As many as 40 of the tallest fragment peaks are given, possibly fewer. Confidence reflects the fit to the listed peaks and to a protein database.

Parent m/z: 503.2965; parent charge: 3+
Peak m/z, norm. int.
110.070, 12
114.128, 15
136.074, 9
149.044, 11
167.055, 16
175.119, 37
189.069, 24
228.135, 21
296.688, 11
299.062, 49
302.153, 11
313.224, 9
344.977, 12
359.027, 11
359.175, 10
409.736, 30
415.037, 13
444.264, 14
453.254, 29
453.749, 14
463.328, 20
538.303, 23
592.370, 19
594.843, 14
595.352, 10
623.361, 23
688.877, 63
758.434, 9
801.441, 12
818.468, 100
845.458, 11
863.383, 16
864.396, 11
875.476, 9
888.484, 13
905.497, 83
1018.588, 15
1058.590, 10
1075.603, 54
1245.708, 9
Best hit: (+32.06)-VMGLGLSPEEK(+32.06)QR
Posterior probability: 0.90
Chemical formula: C65H106[2H]8N18O20S
Calculated monoisotopic mass: 1506.8680 Da
Intensity explained: 70%
Cleavages seen: 10 of 12
Protein: Apoptosis-inducing factor 1, mitochondrial (Aifm1, Q9Z0X1)
Protein positions: 98-110
Precursor neutral mass: 1506.868 Da
Explained peaks: 818.468 y6; 905.497 y7; 688.877 y12++; 1075.603 y9; 175.119 y1; 409.736 y6++; 453.254 y7++; 189.069 int(MG); 623.361 y11++; 538.303 y9++; 228.135 int(GLG); 463.328 y3; 592.370 y4; 1018.588 y8; 594.843 y10++; 801.441 y6-NH3; 302.153 int(MGL); 296.688 y4++; 359.175 int(MGLG); 1058.590 y9-NH3; 1245.708 y11

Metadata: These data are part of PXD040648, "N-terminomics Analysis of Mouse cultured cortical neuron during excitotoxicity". Sample origin: Mus musculus. Recorded for this sample: strain: C57BL/6; material: primary cortical neurons (embryonic, 7 days in vitro); medium: neurobasal medium with B27; extract: N-terminal peptide enrichment (TAILS); fraction: fraction 2. Digestion protease: trypsin. Run on LTQ Orbitrap, fragmented with HCD.